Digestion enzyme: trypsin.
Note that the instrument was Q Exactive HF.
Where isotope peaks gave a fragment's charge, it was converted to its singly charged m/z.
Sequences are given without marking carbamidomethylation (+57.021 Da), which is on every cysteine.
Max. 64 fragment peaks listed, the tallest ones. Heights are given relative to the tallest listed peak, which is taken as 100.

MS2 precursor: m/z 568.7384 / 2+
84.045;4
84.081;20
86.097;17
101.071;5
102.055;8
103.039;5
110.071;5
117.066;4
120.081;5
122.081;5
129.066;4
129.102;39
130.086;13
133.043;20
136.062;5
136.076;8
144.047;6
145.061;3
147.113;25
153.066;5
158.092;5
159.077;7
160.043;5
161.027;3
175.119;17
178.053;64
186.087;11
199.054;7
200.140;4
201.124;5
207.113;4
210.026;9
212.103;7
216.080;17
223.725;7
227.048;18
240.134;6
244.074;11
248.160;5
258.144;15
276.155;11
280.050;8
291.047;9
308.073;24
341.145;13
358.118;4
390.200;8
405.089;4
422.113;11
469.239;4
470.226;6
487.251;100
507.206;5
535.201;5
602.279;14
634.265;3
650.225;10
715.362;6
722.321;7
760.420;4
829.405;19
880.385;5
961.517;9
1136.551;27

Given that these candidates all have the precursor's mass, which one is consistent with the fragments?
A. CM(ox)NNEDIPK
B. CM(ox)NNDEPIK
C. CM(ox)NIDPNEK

The peptide is CM(ox)NIDPNEK (C).

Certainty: 0.99
Fragment matches: 487.251 [y4], 129.102 [y1-H2O], 147.113 [y1], 308.073 [b2], 84.081 [Imm-K-NH3], 133.043 [a1], 829.405 [y7], 86.097 [Imm-L/I], 258.144 [y2-H2O], 602.279 [y5], 130.086 [y1-NH3], 341.145 [int(PNE)], 422.113 [b3], 276.155 [y2], 244.074 [b2-CH4SO], 650.225 [b5], 102.055 [Imm-E], 390.200 [y3], 212.103 [int(PN)], 715.362 [y6], 470.226 [y4-NH3], 507.206 [a4], 535.201 [b4], 405.089 [b3-NH3], 469.239 [y4-H2O], 358.118 [b3-CH4SO], 84.045 [Imm-E-H2O]